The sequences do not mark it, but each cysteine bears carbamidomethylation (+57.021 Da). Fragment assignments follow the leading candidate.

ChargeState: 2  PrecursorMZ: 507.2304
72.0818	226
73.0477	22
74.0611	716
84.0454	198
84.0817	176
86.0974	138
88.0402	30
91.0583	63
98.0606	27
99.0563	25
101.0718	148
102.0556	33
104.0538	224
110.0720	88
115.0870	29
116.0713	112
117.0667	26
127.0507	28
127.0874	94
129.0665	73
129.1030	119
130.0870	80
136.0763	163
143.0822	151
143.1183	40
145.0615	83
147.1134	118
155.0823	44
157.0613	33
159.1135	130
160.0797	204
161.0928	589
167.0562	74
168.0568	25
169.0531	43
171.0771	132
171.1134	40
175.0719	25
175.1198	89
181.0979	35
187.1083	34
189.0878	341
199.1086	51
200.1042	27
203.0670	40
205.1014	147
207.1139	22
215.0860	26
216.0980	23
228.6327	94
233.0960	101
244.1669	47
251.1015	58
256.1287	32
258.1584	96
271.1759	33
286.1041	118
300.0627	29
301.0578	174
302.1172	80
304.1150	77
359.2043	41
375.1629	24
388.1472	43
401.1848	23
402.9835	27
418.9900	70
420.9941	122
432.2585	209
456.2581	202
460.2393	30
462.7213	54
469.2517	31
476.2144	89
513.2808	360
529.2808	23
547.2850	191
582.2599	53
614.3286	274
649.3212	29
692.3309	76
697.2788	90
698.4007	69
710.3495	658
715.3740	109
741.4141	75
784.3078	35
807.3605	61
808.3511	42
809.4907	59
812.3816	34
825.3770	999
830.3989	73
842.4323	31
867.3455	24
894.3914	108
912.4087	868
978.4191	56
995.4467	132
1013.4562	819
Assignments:
147.11	y1
432.26	y3
547.29	y4
710.35	y5
825.38	y6
912.41	y7
189.09	b2
304.12	b3
867.35	b7
129.10	y1-H2O
130.09	y1-NH3
807.36	y6-H2O
808.35	y6-NH3
894.39	y7-H2O
171.08	b2-H2O
286.10	b3-H2O
74.06	a1
161.09	a2
1013.46	p
175.07	internal SD-CO
203.07	internal SD
84.05	imm. E-H2O
84.08	imm. K-NH3
88.04	imm. D
102.06	imm. E
136.08	imm. Y
Interpretation: TSDYDREK [confident]
Modifications: none
Theoretical neutral mass: 1012.4462 Da
Residues whose order the peaks leave open: R6-E7

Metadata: Sample species: Enterobacter cloacae. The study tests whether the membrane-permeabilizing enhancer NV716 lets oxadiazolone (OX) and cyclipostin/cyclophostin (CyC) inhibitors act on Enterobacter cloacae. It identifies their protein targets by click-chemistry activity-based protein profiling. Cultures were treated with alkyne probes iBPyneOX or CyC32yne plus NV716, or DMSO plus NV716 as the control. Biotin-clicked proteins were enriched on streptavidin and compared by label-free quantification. Conditions of this sample: strain: ATCC 23355; material: cell lysate; extract: streptavidin enrichment of click-labelled proteins. Protease: trypsin. The spectra were recorded on Q Exactive Plus. Processing: isotope clusters collapsed and converted to charge 1; other peaks left as measured.